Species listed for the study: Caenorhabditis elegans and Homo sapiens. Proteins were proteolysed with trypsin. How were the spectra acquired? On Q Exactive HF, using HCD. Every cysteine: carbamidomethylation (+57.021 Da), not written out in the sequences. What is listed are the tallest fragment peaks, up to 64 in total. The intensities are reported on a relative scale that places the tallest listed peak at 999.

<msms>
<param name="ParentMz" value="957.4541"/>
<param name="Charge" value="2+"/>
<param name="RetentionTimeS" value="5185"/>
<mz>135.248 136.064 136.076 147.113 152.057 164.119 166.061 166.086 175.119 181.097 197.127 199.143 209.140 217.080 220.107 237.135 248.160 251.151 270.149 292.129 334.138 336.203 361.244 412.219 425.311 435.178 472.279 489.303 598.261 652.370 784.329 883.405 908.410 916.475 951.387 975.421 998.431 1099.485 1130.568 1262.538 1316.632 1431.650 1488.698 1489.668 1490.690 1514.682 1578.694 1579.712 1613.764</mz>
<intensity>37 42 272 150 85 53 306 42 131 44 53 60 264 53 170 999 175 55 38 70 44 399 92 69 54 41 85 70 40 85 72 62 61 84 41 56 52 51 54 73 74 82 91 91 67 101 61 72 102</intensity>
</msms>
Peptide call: VHVM[Oxidation]DGEVDTYYQLTK
ID confidence: very strong
Lower-ranked matches: none close
Mods: oxidation on M4
Elemental formula: C84H128N20O29S
Theoretical neutral mass: 1912.8877 Da
Share of listed intensity explained: 65%
Species: Caenorhabditis elegans
Neutral mass: 1912.894 Da
Order taken from the database: V1-H2, G6-E7
Marked peaks:
147.113	y1 +K
248.160	y2 +T
361.244	y3 +L
489.303	y4 +Q
652.370	y5 +Y
916.475	y7 +TY
1130.568	y9 +VD
1316.632	y11 +GE
1431.650	y12 +D
1578.694	y13 +M[Oxidation]
237.135	b2 +VH
336.203	b3 +V
598.261	b5 +M[Oxidation]D
784.329	b7 +GE
883.405	b8 +V
998.431	b9 +D
1099.485	b10 +T
1262.538	b11 +Y
472.279	y4-NH3
1613.764	y14-CH4SO
209.140	a2
217.080	internal DT
292.129	internal YQ
136.076	imm Y